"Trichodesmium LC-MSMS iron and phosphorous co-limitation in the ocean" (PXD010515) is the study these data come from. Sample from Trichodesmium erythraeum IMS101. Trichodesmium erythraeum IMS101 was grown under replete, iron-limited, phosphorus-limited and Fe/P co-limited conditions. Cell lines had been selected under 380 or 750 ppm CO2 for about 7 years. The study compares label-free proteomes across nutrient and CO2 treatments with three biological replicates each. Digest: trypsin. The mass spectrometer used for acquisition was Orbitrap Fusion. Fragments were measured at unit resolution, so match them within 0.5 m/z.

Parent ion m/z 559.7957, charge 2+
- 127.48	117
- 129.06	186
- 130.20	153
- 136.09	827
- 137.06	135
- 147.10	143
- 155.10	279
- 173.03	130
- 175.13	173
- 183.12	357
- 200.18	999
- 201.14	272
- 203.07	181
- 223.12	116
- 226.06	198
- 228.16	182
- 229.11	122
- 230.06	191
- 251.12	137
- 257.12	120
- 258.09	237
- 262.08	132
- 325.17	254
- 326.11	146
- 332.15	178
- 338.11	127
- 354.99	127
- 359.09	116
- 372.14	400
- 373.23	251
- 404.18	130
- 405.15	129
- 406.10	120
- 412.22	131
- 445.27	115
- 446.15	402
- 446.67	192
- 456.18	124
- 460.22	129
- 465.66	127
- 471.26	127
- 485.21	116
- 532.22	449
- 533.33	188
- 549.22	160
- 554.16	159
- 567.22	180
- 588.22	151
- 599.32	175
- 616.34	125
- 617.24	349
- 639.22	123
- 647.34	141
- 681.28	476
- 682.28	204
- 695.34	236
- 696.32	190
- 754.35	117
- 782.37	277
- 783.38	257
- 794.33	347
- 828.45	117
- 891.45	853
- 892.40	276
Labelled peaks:
- y1-H2O, 129.06
- imm. Y, 136.09
- y1, 147.10
- a2, 200.18
- b2, 228.16
- y2-H2O, 258.09
- b3, 325.17
- y3, 404.18
- y7++, 446.15
- y4, 567.22
- y5, 681.28
- y5 13C, 682.28
- y6, 794.33
- y7, 891.45
- y7 13C, 892.40
Likeliest peptide: NIPLNYQEK
Assignment confidence: 0.99
Modified residues: none; Elemental formula: C50H79N13O16; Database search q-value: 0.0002; Measured neutral mass: 1117.577 Da; Order not fixed by the main ion series: N1-I2, Q7-E8